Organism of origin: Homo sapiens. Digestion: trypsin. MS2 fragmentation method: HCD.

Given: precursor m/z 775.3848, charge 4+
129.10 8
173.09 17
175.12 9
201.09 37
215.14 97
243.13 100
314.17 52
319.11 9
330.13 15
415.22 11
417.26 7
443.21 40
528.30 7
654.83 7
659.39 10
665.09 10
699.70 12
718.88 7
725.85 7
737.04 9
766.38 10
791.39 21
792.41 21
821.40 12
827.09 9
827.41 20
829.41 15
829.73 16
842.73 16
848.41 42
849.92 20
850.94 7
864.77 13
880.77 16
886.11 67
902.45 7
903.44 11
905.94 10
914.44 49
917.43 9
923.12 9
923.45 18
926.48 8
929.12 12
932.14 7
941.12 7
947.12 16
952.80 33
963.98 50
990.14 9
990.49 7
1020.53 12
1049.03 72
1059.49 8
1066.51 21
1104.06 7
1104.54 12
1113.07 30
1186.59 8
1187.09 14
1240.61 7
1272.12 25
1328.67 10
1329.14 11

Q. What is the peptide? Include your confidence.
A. {"LEAELGNM[Oxidation]QGLVEDFKNKYEDEINKR": "99%"}

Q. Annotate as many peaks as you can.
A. 173.09: internal EA-CO; 175.12: y1; 201.09: internal EA; 215.14: a2; 243.13: b2; 314.17: b3; 319.11: internal GNM[Oxidation]; 330.13: internal EAE; 415.22: a4; 417.26: y3; 443.21: b4; 654.83: y10(2+); 659.39: y5; 699.70: y17(3+); 718.88: y11(2+); 791.39: y19(3+); 792.41: y12(2+); 829.41: y20(3+); 848.41: y21(3+); 849.92: y13(2+); 886.11: y22(3+); 903.44: y7; 905.94: y14-NH3(2+); 914.44: y14(2+); 929.12: y23(3+); 952.80: y24(3+); 963.98: y15(2+); 1020.53: y16(2+); 1049.03: y17(2+); 1059.49: b10; 1066.51: y8; 1104.06: y18-H2O(2+); 1104.54: y18-NH3(2+); 1113.07: y18(2+); 1186.59: y19(2+); 1187.09: y19(2+) M+1; 1272.12: y21(2+); 1328.67: y22(2+)

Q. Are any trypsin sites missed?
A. Yes; the enzyme missed 3, after K16, K18 and K25.